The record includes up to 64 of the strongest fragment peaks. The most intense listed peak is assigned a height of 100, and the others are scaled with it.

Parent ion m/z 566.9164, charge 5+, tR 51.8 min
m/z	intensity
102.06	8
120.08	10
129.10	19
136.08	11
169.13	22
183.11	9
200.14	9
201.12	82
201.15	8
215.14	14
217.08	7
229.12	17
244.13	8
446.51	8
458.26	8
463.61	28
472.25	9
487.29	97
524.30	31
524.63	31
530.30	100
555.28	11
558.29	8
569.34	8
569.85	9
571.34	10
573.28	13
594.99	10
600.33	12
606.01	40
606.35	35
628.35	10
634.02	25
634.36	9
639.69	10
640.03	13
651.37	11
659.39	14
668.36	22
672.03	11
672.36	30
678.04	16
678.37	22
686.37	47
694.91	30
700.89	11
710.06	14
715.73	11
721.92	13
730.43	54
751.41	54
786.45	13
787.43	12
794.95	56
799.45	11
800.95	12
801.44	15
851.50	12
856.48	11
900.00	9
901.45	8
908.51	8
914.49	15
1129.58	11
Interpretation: DLDKTILDTNLEAAYEIARQLRLR
Estimated confidence: 99%
Mods: none
Formula: C123H208N36O40
Calculated mass: 2829.5349 Da
Precursor mass error: +3.8 ppm
Cleavages seen: 12 of 23
Source protein: Ribonuclease G (Amuc_0541, B2UP09)
Organism: Akkermansia muciniphila
Measured neutral mass: 2829.546 Da
Residues the ladder does not order: D1-L2, D3-K4, Y15-R24
Peak annotations:
- imm. E, 102.06
- imm. Y, 136.08
- a(2)+, 201.12
- internal TI, 215.14
- internal DT, 217.08
- b(2)+, 229.12
- internal DK, 244.13
- internal LDKT, 458.26
- y(11)+++, 463.61
- b(4)+, 472.25
- y(12)+++, 487.29
- y(13)+++, 530.30
- b(5)-H2O+, 555.28
- y(9)-NH3++, 569.34
- y(9)-NH3++ isotope, 569.85
- b(5)+, 573.28
- y(15)+++, 606.01
- y(16)+++, 639.69
- y(10)++, 659.39
- b(6)-H2O+, 668.36
- y(17)+++, 678.04
- y(17)+++ isotope, 678.37
- b(6)+, 686.37
- y(11)++, 694.91
- y(18)+++, 715.73
- y(12)-NH3++, 721.92
- y(12)++, 730.43
- y(13)-NH3++, 786.45
- y(13)++, 794.95
- b(7)+, 799.45
- y(14)++, 851.50
- y(15)-NH3++, 900.00
- y(15)++, 908.51
- b(8)+, 914.49
- b(10)+, 1129.58

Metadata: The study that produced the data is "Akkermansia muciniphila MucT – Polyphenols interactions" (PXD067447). Sample origin: Akkermansia muciniphila ATCC BAA-835. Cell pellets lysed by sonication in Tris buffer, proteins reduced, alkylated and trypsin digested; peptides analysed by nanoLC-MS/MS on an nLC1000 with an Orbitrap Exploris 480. Experimental condition: strain: MucT (ATCC BAA-835); material: cells; medium: basal medium; treatment: vehicle control; time: 12 h. The digestion used trypsin. The measurements used Orbitrap Exploris 480 as the mass spectrometer and HCD for fragmentation.